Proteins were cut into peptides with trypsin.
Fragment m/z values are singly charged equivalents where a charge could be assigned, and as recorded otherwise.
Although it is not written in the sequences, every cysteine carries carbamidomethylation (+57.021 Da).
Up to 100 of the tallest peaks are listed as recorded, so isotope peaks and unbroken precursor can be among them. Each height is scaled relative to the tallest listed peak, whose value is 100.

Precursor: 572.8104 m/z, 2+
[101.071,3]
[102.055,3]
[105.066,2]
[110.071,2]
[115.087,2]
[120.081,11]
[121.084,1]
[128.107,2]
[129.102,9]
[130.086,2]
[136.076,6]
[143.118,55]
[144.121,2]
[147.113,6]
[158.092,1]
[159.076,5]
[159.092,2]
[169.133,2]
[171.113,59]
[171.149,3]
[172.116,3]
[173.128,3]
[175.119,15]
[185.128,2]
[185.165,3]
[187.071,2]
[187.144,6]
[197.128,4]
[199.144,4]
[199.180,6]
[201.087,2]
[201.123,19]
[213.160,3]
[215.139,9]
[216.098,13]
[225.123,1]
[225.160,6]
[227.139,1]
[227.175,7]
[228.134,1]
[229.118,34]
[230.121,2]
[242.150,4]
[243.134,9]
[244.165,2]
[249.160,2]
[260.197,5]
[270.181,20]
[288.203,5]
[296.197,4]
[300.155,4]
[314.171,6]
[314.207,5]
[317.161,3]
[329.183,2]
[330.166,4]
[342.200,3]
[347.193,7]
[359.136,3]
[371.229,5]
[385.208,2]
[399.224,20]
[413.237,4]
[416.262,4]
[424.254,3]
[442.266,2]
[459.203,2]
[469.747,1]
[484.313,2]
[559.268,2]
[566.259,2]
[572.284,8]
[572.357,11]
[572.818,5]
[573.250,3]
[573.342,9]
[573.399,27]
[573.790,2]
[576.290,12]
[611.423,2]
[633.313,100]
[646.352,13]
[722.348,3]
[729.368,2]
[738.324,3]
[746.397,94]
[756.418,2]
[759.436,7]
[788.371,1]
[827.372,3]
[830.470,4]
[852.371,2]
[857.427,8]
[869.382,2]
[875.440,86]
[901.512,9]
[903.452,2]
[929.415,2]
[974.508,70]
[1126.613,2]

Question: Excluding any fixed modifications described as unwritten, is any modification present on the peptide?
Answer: The answer is no.

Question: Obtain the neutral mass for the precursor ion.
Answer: The m/z less the proton mass (1.00728), all multiplied by 2, is 1143.606 Da.

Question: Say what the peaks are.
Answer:
- 101.07: immonium Q
- 102.06: immonium E
- 143.12: a2
- 144.12: a2 isotope
- 158.09: y1-NH3
- 171.11: b2
- 171.15: internal-VV-CO
- 172.12: b2 isotope
- 175.12: y1
- 199.14: internal-VV
- 201.12: internal-VE-CO
- 215.14: internal-EI-CO
- 225.12: internal-EI-H2O
- 229.12: internal-VE
- 230.12: internal-VE isotope
- 242.15: internal-QL
- 243.13: internal-EI
- 270.18: b3
- 288.20: y2
- 300.16: internal-EIG
- 317.16: y5(2+)
- 342.20: internal-VEI
- 371.23: a4
- 399.22: b4
- 416.26: y3
- 459.20: internal-IGCQ
- 559.27: y4-NH3
- 576.29: y4
- 633.31: y5
- 746.40: y6
- 875.44: y7
- 974.51: y8

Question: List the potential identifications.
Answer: AVVEIGCQLR (very high, 99%)

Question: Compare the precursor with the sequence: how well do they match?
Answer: The m/z should be 572.8108 in theory, so the error is -0.7 ppm.

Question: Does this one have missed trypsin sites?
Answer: There are none.